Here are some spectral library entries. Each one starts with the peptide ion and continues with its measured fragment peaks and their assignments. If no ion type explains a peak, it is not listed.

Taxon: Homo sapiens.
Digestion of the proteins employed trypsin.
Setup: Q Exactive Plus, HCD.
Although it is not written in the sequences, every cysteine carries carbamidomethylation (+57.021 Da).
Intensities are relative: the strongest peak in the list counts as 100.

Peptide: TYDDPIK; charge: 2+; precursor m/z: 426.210
750.367 [31.8] y6
587.303 [59.4] y5
570.282 [2.3] y5-NH3
472.277 [11.2] y4
394.124 [3.1] int(YDD)
380.145 [1.9] b3
375.690 [1.8] y6(2+)
357.250 [49.5] y3
328.114 [13.4] int(DDP)
279.096 [2.1] int(YD)
265.118 [7.7] b2
260.197 [3.2] y2
247.107 [2.3] b2-H2O
237.123 [100.0] a2
211.144 [6.3] int(PI)
183.149 [10.2] int(PI-CO)
147.113 [21.9] y1
136.076 [24.4] imm(Y)
130.086 [10.2] y1-NH3
129.102 [19.0] y1-H2O
Confidence: 99%